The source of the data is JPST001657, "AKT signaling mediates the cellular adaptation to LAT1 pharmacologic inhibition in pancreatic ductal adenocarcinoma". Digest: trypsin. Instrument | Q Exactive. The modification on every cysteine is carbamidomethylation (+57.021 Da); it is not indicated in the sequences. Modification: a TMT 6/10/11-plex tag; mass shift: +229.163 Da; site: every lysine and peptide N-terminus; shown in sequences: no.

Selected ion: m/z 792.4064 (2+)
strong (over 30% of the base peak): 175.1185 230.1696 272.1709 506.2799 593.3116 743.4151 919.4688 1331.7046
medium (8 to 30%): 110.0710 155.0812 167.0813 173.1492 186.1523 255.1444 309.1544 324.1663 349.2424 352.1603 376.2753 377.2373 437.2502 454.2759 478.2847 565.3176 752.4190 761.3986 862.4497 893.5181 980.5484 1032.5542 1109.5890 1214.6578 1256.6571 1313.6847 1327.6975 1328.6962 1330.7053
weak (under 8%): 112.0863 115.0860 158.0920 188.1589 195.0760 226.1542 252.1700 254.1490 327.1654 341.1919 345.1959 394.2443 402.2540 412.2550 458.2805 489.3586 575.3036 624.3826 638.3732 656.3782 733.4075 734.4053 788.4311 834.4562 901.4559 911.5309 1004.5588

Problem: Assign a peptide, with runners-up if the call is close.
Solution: FESPATGILS(ph)PR - high

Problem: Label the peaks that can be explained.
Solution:
112.0863	immonium R-NH3
158.0920	y1-NH3
175.1185	y1
230.1696	intact tag
255.1444	y2-NH3
272.1709	y2
327.1654	internal PATG
341.1919	y3-H3PO4
349.2424	a1
377.2373	b1
454.2759	y4-H3PO4
478.2847	a2
506.2799	b2
565.3176	a3
575.3036	b3-H2O
593.3116	b3
624.3826	y6-H3PO4
733.4075	a5
743.4151	parent-H3PO4++
761.3986	b5
834.4562	a6
862.4497	b6
893.5181	y9-H3PO4
901.4559	b7-H2O
919.4688	b7
980.5484	y10-H3PO4
1004.5588	a8
1032.5542	b8
1109.5890	y11-H3PO4
1214.6578	b10-H3PO4

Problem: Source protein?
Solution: E3 SUMO-protein ligase RanBP2 (RANBP2, P49792), residues 946 to 957.

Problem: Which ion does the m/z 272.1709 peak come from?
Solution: The peak at m/z 272.1709 is y2: the last 2 residues (PR), charge 1+.